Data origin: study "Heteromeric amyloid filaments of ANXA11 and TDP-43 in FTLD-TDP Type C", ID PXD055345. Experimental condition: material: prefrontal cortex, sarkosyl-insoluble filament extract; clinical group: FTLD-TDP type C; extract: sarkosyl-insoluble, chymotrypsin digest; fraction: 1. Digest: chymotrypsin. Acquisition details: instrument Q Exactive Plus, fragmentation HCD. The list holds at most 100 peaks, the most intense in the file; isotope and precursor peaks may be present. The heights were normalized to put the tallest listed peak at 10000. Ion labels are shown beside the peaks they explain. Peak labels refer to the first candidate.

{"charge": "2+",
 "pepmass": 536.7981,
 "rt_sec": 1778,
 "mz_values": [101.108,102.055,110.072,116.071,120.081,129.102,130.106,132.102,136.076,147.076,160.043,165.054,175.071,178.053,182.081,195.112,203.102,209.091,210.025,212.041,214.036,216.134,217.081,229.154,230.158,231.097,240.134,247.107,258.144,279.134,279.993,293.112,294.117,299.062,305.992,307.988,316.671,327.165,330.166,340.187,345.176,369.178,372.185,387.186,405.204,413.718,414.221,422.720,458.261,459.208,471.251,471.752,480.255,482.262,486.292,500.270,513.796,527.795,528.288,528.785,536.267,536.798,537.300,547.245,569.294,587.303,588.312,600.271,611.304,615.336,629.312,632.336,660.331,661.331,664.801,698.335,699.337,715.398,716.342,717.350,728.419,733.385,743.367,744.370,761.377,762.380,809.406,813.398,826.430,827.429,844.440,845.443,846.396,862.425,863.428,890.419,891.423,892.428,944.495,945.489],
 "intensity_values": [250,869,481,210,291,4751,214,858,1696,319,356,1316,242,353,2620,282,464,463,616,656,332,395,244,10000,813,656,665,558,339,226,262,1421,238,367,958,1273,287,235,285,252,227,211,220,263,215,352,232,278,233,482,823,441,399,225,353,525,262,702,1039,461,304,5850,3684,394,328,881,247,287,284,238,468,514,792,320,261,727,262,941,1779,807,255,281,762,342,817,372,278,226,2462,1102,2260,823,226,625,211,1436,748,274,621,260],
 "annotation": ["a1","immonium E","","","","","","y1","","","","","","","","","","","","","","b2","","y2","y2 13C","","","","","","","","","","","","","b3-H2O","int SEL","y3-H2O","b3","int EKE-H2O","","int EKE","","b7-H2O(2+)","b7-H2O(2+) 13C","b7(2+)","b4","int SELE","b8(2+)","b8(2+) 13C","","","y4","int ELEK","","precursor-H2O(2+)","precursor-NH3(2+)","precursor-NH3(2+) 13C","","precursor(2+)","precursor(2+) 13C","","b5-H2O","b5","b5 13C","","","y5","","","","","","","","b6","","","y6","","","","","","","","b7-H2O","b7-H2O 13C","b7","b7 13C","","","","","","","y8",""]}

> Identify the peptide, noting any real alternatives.
KSELEKEPL
Estimated confidence: very strong
Another precursor seems to contribute: SSDRTITEY, 2+, precursor 536.25. Ions: 175.07 (b2), 182.08 (y1), 547.25 (b5), 660.33 (b6), 761.38 (b7), 890.42 (b8)